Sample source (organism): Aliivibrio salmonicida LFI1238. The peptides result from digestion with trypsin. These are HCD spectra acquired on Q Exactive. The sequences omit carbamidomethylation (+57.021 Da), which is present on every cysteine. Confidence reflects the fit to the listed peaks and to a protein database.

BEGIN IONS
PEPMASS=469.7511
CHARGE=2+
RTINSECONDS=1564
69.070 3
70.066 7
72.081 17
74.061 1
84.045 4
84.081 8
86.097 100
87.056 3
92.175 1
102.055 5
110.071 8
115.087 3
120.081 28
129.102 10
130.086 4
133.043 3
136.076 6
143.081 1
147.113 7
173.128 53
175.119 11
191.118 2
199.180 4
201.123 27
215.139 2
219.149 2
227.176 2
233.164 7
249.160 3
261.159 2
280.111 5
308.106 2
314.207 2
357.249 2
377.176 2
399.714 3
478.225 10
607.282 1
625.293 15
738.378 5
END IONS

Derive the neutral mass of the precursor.
The value is 937.488 Da, the product of (m/z − 1.00728) and 2.

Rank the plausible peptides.
SLIFTSDR
Reliability: high, 99%

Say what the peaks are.
immonium T (74.061), immonium L/I (86.097), immonium F (120.081), a2 (173.128), y1 (175.119), int LI-CO (199.180), b2 (201.123), int LI (227.176), int IF-CO (233.164), int IF (261.159), b3 (314.207), y3 (377.176), y4 (478.225), y5-H2O (607.282), y5 (625.293), y6 (738.378)